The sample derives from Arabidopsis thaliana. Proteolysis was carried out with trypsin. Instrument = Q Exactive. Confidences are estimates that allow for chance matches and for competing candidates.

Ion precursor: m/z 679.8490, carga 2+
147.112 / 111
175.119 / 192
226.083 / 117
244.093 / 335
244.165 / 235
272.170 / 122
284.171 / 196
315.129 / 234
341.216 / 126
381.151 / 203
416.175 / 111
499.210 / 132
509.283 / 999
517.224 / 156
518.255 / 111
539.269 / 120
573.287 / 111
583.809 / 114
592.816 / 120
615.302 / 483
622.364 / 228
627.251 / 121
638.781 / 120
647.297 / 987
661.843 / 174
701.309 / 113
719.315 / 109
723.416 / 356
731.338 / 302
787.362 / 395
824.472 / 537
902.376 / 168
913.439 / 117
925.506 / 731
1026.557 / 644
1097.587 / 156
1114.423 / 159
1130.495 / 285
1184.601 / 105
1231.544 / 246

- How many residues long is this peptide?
  Length: 13 residues.

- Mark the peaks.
  147.112: y1; 284.171: y2; 509.283: y4; 622.364: y5; 723.416: y6; 824.472: y7; 925.506: y8; 1026.557: y9; 1097.587: y10; 592.816: y11 2+; 583.809: y11-H2O 2+; 244.093: b3-H2O; 315.129: b4-H2O; 416.175: b5-H2O; 517.224: b6-H2O; 719.315: b8-H2O

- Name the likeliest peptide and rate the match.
  SSSATTTTLPQHK (0.99)

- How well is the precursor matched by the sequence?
  theoretical_mz=679.8492; error=-0.2 ppm.

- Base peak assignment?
  m/z 509.283 is identified as y4, representing the last 4 residues (PQHK), charge 1+.

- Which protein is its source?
  U-box domain-containing protein 41 (PUB41, Q0WUF6), residues 15 to 27 (shared; other genes: 2).